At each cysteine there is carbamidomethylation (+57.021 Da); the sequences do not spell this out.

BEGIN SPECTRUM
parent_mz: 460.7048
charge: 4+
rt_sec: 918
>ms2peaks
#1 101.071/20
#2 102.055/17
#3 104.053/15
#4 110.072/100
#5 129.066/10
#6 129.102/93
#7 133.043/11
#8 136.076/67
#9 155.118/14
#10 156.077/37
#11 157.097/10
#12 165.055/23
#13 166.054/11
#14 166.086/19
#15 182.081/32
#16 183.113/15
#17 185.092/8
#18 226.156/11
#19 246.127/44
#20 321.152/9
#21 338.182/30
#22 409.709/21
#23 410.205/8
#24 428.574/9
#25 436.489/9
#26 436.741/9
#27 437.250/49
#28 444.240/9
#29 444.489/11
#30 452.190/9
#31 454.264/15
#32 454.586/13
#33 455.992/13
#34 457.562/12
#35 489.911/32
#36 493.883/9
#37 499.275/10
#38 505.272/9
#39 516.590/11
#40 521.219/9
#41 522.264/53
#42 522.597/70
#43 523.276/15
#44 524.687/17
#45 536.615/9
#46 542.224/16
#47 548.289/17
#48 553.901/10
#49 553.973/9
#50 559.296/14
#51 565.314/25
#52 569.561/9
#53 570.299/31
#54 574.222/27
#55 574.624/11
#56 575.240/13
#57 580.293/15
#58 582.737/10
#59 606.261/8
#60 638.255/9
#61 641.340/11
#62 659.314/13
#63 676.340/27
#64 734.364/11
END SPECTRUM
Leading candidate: VMNHM[Oxidation]HHEDQQVRY
Confidence: possible
Alternatives: VM[Oxidation]NHMHHEDQQVRY - unlikely
Protein match: V-type proton ATPase subunit H (ATP6V1H, Q9UI12)
Position in protein: 437-450
Organism: Homo sapiens
Measured neutral mass: 1838.790 Da
Fragment matches for the first candidate: 182.081 = y1 | 338.182 = y2 | 437.250 = y3 | 565.314 = y4 | 452.190 = b7²⁺ | 574.222 = b9²⁺ | 638.255 = b10²⁺ | 321.152 = y2-NH3 | 548.289 = y4-NH3 | 676.340 = y5-NH3 | 101.071 = Q immonium | 102.055 = E immonium | 104.053 = M immonium | 110.072 = H immonium | 136.076 = Y immonium

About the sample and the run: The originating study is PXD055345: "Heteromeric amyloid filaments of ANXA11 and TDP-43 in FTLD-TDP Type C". Sample organism: Homo sapiens. Sample details: material: prefrontal cortex, sarkosyl-insoluble filament extract; clinical group: FTLD-TDP type C; extract: sarkosyl-insoluble, chymotrypsin digest; fraction: 2. Cleavage enzyme: chymotrypsin. Fragmentation by HCD; spectra measured on Q Exactive Plus.